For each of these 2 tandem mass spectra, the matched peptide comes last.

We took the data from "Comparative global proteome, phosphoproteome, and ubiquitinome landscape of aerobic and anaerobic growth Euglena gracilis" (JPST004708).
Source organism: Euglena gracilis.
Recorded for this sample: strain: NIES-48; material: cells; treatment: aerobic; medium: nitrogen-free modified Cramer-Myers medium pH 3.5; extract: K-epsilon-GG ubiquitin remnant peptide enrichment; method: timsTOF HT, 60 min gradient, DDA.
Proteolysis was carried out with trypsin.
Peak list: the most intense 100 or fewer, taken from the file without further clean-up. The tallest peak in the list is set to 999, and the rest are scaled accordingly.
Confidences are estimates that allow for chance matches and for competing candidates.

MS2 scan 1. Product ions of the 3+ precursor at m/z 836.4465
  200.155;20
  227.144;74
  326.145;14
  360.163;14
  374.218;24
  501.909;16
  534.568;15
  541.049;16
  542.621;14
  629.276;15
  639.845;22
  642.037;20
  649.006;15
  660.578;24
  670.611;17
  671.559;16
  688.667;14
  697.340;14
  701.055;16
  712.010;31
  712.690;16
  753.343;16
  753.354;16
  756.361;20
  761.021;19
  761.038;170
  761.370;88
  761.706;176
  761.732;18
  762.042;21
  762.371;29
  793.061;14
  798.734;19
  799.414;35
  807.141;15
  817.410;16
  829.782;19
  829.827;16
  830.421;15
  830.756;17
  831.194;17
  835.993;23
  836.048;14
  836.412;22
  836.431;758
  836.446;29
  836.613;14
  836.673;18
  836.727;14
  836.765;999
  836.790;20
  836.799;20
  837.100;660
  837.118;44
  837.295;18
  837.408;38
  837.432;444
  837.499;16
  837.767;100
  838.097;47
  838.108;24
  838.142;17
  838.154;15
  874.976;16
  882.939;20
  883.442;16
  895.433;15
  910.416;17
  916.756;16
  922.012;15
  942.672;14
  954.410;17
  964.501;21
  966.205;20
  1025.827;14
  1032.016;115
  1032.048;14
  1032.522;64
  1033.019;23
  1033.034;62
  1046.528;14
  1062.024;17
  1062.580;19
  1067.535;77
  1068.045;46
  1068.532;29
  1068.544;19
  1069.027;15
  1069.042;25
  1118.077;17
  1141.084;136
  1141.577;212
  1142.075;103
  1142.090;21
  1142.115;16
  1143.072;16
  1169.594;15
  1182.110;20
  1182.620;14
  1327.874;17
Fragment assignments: 639.845 y11^2, 697.340 y12^2, 753.354 y13-NH3^2, 761.038 y19^3, 761.370 y19^3 M+1, 761.706 y19^3 M+2, 762.042 y19^3 M+3, 798.734 y20^3, 830.421 prec-H2O^3, 830.756 prec-H2O^3 M+1, 836.431 prec^3, 922.012 b16^2, 964.501 y8, 1032.016 y17^2, 1032.522 y17^2 M+1, 1033.019 y17^2 M+2, 1033.034 y17^2 M+2, 1067.535 y18^2, 1068.045 y18^2 M+1, 1068.532 y18^2 M+2, 1068.544 y18^2 M+2, 1069.027 y18^2 M+3, 1069.042 y18^2 M+3, 1141.084 y19^2, 1141.577 y19^2 M+1, 1142.075 y19^2 M+2, 1142.090 y19^2 M+2
Putative peptide: LIFAGK[+114.0429]QLEDGRTLADYNIQK (fairly high) or LIFAGKQLEDGRTLADYNIQK[+114.0429] (very low)
These differ only in where the modification sits.
Theoretical neutral mass: 2506.3180 Da
Bonds covered: 8 of 20

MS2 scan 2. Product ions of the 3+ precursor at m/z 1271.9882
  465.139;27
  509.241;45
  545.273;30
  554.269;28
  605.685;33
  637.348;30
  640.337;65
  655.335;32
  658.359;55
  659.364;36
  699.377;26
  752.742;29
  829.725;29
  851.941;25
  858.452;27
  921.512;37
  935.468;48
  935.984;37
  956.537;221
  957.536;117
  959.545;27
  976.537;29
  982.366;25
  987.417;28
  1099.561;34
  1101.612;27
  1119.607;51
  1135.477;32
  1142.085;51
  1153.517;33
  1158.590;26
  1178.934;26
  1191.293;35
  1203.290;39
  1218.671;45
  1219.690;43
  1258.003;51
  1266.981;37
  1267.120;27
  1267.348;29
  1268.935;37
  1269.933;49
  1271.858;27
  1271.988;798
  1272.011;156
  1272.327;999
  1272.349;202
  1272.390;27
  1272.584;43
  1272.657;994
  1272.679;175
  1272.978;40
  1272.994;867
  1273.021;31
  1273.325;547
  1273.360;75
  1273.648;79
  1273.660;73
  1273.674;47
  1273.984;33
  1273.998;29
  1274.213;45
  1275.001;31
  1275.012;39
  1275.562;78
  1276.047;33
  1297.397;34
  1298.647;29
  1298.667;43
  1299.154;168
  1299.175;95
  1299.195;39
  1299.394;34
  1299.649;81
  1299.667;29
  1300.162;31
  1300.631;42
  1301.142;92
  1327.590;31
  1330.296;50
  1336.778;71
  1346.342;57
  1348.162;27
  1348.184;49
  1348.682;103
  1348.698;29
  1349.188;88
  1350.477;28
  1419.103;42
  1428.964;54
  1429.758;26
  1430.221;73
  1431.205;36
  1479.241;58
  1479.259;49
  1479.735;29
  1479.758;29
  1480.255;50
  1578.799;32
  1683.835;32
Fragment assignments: 658.359 b7, 659.364 b7 M+1, 956.537 b10, 957.536 b10 M+1, 1099.561 y21^2, 1101.612 b11-H2O, 1119.607 b11, 1218.671 b12, 1219.690 b12 M+1, 1271.988 prec^3, 1272.327 prec^3 M+1, 1298.647 y25^2, 1298.667 b13-NH3, 1348.184 y26^2, 1348.682 y26^2 M+1, 1348.698 y26^2 M+1, 1349.188 y26^2 M+2, 1429.758 y27^2, 1479.241 y28^2, 1479.735 y28^2 M+1, 1479.758 y28^2 M+1, 1480.255 y28^2 M+2, 1578.799 y30^2, 1683.835 y16-NH3
Putative peptide: VGSITSIQAVYVPADDLTDPAPATTFAHLDATTVLSR (fairly high)
Theoretical neutral mass: 3812.9472 Da
Bonds covered: 6 of 36